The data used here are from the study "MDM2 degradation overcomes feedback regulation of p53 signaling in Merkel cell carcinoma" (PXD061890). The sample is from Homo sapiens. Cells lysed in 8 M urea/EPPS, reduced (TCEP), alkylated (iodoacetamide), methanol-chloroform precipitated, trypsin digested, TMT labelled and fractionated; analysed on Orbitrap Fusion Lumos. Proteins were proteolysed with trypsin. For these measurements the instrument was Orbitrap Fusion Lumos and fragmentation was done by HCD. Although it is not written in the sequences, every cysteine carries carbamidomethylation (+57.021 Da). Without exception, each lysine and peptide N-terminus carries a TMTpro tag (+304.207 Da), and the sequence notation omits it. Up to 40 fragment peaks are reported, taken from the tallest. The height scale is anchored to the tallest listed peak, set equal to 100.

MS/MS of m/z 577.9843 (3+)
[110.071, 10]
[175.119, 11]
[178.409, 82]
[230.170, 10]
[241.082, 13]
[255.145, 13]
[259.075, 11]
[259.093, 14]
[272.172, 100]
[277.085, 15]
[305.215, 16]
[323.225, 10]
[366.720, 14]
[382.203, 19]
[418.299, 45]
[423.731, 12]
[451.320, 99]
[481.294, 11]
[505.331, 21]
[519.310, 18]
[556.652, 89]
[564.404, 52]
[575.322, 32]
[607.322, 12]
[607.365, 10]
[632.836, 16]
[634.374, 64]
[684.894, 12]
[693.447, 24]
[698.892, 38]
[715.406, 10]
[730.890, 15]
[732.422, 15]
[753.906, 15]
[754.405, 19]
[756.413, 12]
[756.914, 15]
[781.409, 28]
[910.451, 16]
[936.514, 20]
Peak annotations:
451.320  y1
564.404  y2
693.447  y3
418.299  b1
505.331  b2
634.374  b3
781.409  b4
910.451  b5
556.652  precursor-CH4SO^3
305.215  whole tag
Best candidate: ISEM[+15.9949]EEELK, probability 99%
Matched intensity: 43%
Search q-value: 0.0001
Protein's organism: Homo sapiens
Order not fixed by the main ion series: none